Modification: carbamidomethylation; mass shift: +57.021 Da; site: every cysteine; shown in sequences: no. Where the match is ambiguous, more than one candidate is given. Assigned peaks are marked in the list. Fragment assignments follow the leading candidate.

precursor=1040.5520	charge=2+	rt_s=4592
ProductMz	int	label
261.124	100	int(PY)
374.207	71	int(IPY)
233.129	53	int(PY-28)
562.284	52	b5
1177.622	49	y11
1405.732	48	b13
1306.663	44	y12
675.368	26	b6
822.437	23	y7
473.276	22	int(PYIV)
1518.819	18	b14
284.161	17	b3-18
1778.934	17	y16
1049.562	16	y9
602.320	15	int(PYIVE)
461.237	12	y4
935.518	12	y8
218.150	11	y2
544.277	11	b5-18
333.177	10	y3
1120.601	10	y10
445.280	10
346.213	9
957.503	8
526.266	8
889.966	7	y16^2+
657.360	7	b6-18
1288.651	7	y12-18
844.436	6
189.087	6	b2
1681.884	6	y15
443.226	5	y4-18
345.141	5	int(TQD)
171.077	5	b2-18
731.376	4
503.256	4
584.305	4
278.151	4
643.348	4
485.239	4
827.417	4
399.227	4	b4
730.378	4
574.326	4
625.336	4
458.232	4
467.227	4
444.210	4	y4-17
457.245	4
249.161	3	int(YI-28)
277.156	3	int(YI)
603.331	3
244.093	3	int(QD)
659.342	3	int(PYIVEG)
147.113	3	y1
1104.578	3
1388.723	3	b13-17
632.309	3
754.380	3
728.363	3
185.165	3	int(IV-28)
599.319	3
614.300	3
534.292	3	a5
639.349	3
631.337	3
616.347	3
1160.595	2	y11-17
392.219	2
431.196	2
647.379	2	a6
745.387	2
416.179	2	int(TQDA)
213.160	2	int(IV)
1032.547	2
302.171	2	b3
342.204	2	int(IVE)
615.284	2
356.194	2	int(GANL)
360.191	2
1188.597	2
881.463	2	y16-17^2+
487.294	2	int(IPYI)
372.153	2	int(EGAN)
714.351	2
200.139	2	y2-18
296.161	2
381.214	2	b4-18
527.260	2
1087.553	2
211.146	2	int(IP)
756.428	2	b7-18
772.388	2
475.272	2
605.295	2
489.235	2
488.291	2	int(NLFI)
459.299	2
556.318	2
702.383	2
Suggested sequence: STIPYIVEGANLFITQDAK
How sure: 99%
Molecular formula: C95H150N22O30; Share of listed intensity explained: 82%; Bond coverage: 17 of 18; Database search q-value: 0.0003; Precursor neutral mass: 2079.089 Da; Order taken from the database: S1-T2

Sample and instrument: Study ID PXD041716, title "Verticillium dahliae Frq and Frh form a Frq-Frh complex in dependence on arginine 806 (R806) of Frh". The sample comes from Verticillium dahliae JR2. Recorded for this sample: strain: JR2; material: mycelium; medium: simulated xylem medium (liquid); time: 2 days. Protein cleavage by trypsin. Recorded with HCD fragmentation (instrument: Q Exactive HF).